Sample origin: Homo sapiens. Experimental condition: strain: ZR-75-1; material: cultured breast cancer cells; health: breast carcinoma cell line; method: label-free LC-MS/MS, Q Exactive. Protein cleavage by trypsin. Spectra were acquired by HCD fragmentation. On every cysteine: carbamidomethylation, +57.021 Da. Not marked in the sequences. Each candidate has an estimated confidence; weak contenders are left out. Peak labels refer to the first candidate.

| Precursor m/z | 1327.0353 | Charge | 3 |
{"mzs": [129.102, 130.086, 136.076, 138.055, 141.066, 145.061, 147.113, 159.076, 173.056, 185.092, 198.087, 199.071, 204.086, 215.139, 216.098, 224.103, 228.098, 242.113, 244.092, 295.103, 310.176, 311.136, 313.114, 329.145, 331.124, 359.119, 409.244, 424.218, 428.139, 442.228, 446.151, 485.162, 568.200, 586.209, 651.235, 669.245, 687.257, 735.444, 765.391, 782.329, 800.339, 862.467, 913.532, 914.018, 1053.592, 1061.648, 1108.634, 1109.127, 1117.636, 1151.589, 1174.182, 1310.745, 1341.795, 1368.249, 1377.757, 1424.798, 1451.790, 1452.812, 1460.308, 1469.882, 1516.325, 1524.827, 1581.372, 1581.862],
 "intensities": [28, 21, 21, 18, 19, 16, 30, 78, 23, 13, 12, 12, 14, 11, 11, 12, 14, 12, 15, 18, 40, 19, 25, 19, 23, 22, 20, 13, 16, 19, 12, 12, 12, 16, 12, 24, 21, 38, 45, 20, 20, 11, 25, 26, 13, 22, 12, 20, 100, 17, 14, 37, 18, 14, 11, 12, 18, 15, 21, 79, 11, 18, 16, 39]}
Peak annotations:
147.113  y1
310.176  y2
409.244  y3
862.467  y7
1341.795  y11
1469.882  y12
735.444  y12^2+
1117.636  y19^2+
1174.182  y20^2+
1310.745  y22^2+
1368.249  y23^2+
1424.798  y24^2+
1460.308  y25^2+
1524.827  y26^2+
1581.372  y27^2+
173.056  b2
359.119  b4
446.151  b5
129.102  y1-H2O
130.086  y1-NH3
1108.634  y19-H2O^2+
1109.127  y19-NH3^2+
1451.790  y25-NH3^2+
1516.325  y26-NH3^2+
428.139  b5-H2O
485.162  b6-H2O
586.209  b7-H2O
687.257  b8-H2O
800.339  b9-H2O
145.061  a2
331.124  a4
141.066  int. AS-H2O
159.076  int. AS
198.087  int. ASG-H2O
215.139  int. TL
216.098  int. ASG
244.092  int. QD
442.228  int. PTDK
136.076  imm. Y
1581.862  y27^2+ isotope
Peptide matches:
- DGN[Deamidated]ASGTTLLEALDCILPPTRPTDKPLRLPLQDVYK (prob. 90%)
Chemical formula: C175H288N46O57S
Theoretical neutral mass: 3978.0772 Da
Intensity explained: 69%
Cleavages seen: 17 of 35
Residues whose order the peaks leave open: D1-G2, N3-A4, G6-L9, C15-I16, P18-D24, P26-L29, P30-D33